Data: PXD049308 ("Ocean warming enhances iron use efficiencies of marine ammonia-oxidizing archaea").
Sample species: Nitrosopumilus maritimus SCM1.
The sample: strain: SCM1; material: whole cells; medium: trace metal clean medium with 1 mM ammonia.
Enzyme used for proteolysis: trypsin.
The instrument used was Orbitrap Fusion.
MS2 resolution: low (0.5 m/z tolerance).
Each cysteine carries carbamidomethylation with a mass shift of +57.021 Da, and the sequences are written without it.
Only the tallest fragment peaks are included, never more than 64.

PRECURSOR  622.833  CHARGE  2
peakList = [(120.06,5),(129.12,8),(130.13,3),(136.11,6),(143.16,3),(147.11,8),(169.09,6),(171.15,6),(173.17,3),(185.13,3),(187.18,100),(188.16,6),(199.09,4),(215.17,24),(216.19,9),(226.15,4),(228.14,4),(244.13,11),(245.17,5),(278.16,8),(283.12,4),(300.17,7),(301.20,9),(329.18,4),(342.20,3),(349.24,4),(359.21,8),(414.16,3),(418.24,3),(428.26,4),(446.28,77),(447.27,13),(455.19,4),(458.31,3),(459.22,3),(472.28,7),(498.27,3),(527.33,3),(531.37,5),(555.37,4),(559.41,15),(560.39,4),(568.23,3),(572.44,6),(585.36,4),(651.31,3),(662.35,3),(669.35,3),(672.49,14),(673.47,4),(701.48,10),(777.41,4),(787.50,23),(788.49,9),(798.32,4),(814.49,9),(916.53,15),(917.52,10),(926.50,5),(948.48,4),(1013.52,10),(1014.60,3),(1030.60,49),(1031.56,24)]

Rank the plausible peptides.
TLNEDLLPAMK - secure

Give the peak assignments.
147.11 (y1+) | 278.16 (y2+) | 349.24 (y3+) | 446.28 (y4+) | 559.41 (y5+) | 672.49 (y6+) | 787.50 (y7+) | 916.53 (y8+) | 1030.60 (y9+) | 572.44 (y10++) | 215.17 (b2+) | 329.18 (b3+) | 458.31 (b4+) | 129.12 (y1-H2O+) | 428.26 (y4-H2O+) | 1013.52 (y9-NH3+) | 555.37 (b5-H2O+) | 669.35 (b6-NH3+) | 187.18 (a2+) | 301.20 (a3+) | 447.27 (y4+ M+1) | 560.39 (y5+ M+1) | 673.47 (y6+ M+1) | 788.49 (y7+ M+1) | 917.52 (y8+ M+1) | 1014.60 (y9-NH3+ M+1) | 1031.56 (y9+ M+1)

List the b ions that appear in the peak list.
b2, b3 and b4.

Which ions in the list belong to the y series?
y1, y2, y3, y4, y5, y6, y7, y8, y9 and y10.